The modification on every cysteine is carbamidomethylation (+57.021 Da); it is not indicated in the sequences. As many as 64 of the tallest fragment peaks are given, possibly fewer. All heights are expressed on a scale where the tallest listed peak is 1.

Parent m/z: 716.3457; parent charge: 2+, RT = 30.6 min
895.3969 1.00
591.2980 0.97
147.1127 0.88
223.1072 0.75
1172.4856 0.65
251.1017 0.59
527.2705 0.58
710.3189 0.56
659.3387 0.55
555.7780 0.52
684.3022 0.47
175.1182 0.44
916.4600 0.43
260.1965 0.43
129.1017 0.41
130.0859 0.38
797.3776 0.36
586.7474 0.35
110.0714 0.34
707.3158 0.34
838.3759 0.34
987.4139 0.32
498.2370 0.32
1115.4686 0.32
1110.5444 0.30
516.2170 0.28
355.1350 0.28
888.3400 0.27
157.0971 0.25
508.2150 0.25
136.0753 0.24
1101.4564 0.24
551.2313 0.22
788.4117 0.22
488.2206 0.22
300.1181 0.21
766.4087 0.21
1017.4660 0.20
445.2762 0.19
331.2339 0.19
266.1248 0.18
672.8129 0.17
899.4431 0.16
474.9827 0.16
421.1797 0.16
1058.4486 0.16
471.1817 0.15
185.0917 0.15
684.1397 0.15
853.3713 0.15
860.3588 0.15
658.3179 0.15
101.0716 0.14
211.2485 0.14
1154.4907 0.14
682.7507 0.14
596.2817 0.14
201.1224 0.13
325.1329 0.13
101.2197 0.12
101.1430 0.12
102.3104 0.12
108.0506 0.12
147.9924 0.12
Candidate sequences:
1) SYAGHQDEVNAIK - almost certain, 99%
Mods: none
Formula: C61H94N18O22
Precursor error: -1.5 ppm
Share of listed intensity explained: 54%
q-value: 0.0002
Observed mass: 1430.677 Da
Labelled peaks:
895.3969 1.00 = ?
591.2980 0.97 = y11++
147.1127 0.88 = y1
223.1072 0.75 = a2
1172.4856 0.65 = b11
251.1017 0.59 = b2
527.2705 0.58 = y9++
710.3189 0.56 = ?
659.3387 0.55 = ?
555.7780 0.52 = y10++
684.3022 0.47 = ?
175.1182 0.44 = ?
916.4600 0.43 = y8
260.1965 0.43 = y2
129.1017 0.41 = y1-H2O
130.0859 0.38 = y1-NH3
797.3776 0.36 = ?
586.7474 0.35 = b11++
110.0714 0.34 = immonium H
707.3158 0.34 = ?
838.3759 0.34 = ?
987.4139 0.32 = b9
498.2370 0.32 = ?
1115.4686 0.32 = ?
1110.5444 0.30 = y10
516.2170 0.28 = b5
355.1350 0.28 = ?
888.3400 0.27 = b8
157.0971 0.25 = ?
508.2150 0.25 = ?
136.0753 0.24 = immonium Y
1101.4564 0.24 = b10
551.2313 0.22 = b10++
788.4117 0.22 = y7
488.2206 0.22 = a5
300.1181 0.21 = ?
766.4087 0.21 = ?
1017.4660 0.20 = ?
445.2762 0.19 = y4
331.2339 0.19 = y3
266.1248 0.18 = int(HQ)
672.8129 0.17 = ?
899.4431 0.16 = y8-NH3
474.9827 0.16 = ?
421.1797 0.16 = ?
1058.4486 0.16 = ?
471.1817 0.15 = ?
185.0917 0.15 = ?
684.1397 0.15 = ?
853.3713 0.15 = ?
860.3588 0.15 = ?
658.3179 0.15 = ?
101.0716 0.14 = immonium Q
211.2485 0.14 = ?
1154.4907 0.14 = b11-H2O
682.7507 0.14 = ?
596.2817 0.14 = ?
201.1224 0.13 = ?
325.1329 0.13 = ?
101.2197 0.12 = ?
101.1430 0.12 = ?
102.3104 0.12 = ?
108.0506 0.12 = ?
147.9924 0.12 = ?

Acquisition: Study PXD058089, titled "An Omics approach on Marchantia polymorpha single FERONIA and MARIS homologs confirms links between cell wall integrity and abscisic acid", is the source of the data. The specimen is from Marchantia polymorpha. Conditions of this sample: run type: fraction series; material: thallus with rhizoids; pooled conditions: Tak-1, Tak-2, Mpfer-1, Mpmri-1; extract: strong cation exchange fractionation; fraction: SCX fraction 7. Enzyme used for proteolysis: trypsin. The mass spectrometer used was Q Exactive Plus, with HCD as the fragmentation method.